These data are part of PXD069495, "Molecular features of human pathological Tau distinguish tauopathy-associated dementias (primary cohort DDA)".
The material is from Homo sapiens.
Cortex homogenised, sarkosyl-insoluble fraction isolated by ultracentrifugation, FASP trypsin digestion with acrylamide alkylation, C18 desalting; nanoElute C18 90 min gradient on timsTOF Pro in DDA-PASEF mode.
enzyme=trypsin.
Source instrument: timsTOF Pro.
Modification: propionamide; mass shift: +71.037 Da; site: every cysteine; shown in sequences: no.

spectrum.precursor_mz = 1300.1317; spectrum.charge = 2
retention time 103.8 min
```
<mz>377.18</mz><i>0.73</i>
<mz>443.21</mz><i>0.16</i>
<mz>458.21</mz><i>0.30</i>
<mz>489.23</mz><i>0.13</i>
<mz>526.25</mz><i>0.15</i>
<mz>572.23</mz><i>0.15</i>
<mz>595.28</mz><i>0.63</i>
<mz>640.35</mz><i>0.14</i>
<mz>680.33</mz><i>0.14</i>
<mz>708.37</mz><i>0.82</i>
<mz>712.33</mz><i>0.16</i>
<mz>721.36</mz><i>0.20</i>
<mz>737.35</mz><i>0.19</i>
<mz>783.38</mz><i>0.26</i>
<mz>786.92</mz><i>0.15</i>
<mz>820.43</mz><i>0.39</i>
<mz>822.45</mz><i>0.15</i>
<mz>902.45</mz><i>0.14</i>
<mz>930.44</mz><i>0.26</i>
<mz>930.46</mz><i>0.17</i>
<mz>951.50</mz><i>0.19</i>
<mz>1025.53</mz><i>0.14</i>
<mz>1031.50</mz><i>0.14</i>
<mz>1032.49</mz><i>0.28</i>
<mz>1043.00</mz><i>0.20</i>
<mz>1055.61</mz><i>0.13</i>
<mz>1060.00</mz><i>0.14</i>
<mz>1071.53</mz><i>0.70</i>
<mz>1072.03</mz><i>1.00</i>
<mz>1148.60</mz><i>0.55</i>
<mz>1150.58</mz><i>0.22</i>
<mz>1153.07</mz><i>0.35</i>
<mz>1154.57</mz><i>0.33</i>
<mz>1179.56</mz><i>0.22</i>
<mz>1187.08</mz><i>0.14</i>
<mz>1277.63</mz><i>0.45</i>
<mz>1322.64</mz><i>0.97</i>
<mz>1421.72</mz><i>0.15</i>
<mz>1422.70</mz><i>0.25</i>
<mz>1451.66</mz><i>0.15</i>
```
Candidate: FFYPLDFTFVCPTEIIAFSDR (prob. 99%)
Modifications: only the fixed ones
Chemical formula: C126H175N25O33S
Bonds covered: 11 of 20
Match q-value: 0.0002
Measured neutral mass: 2598.249 Da
Cleavage: one end was not made by the enzyme
Order taken from the database: P4-D6, P12-I15, A17-F18, S19-R21
What each peak is: {"377.18": "y(3) +SDR", "595.28": "y(5) +AF", "708.37": "y(6) +I", "1148.60": "y(10)", "1322.64": "y(11) +C", "1421.72": "y(12) +V", "1071.53": "y(18)^2", "1153.07": "y(19)^2 +Y", "458.21": "b(3) +FFY", "783.38": "b(6) +PLD", "930.44": "b(7) +F", "1031.50": "b(8) +T", "1277.63": "b(10) +FV", "1451.66": "b(11) +C", "489.23": "YPLD internal", "1072.03": "y(18)^2+i"}